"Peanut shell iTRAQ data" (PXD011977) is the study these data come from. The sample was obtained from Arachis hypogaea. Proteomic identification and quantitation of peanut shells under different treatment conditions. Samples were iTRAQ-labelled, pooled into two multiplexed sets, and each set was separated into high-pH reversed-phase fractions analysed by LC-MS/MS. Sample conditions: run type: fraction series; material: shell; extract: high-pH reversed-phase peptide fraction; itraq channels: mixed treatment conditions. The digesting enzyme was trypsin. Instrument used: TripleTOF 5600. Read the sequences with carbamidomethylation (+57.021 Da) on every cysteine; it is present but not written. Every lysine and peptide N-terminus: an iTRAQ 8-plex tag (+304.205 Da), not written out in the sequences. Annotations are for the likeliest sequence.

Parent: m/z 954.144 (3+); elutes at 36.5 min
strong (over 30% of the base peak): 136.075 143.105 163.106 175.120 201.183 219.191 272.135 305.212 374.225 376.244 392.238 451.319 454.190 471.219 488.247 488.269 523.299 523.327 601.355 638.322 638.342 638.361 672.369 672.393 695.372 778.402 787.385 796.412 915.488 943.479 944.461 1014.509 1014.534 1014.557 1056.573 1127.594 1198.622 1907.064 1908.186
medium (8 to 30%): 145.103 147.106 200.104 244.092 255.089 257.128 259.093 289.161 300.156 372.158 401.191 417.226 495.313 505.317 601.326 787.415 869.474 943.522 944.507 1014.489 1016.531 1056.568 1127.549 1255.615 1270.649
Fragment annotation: [(136.08, "Imm-Y"), (175.12, "y1"), (200.10, "internal-AAG"), (272.14, "y2-NH3"), (289.16, "y2"), (300.16, "internal-IDA"), (305.21, "whole tag"), (376.24, "b1"), (417.23, "y3"), (505.32, "b2-H2O"), (523.33, "b2"), (638.34, "b3"), (672.37, "y6"), (695.37, "b4"), (778.40, "b5-H2O"), (787.42, "y7"), (796.41, "b5"), (915.49, "a6"), (943.48, "b6"), (1014.53, "y10"), (1056.57, "b7"), (1127.59, "b8"), (1198.62, "b9"), (1270.65, "y12")]
Candidates:
1. AFN(+0.98)GTFIAAGGYDQQGGIDAIAQNR (99%)
Modified residues: deamidation on N3
Intensity explained: 42%
Backbone bonds with an ion: 16 of 24
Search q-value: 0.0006
Observed mass: 2859.410 Da